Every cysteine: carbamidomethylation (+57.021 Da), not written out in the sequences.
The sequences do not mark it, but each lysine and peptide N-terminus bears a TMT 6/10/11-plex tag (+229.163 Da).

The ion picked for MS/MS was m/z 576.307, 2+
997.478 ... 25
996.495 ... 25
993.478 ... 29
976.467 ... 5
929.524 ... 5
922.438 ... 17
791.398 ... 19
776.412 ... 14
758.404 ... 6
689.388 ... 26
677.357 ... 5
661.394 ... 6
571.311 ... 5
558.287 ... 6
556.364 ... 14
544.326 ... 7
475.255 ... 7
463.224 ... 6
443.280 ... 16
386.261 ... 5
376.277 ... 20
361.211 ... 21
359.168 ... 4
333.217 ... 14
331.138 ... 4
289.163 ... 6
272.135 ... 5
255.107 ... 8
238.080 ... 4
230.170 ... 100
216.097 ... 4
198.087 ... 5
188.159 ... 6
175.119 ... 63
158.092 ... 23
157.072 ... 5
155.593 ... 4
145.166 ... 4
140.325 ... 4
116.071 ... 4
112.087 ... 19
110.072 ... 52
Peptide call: MNTLSSNR
Reliability: high, 99%
Next best: none in contention
PTMs: only the fixed ones
Share of listed intensity explained: 56%
Organism: Homo sapiens
Stretches of unproven order: T3-L4
Fragment annotation: 175.119: y1; 289.163: y2; 463.224: y4; 677.357: y6; 791.398: y7; 361.211: b1; 475.255: b2; 689.388: b4; 776.412: b5; 158.092: y1-17; 272.135: y2-17; 359.168: y3-17; 558.287: b3-18; 758.404: b5-18; 333.217: a1; 661.394: a4; 112.087: immonium R-17; 230.170: cleaved tag

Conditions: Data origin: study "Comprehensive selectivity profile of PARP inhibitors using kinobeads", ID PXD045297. Sampled organism(s): Homo sapiens. Recorded for this sample: material: lysate mix of HEK293, K-562, HepG2 cells and placenta; method: kinobeads pull-down, TMT labelled. The peptides come from proteins digested with trypsin.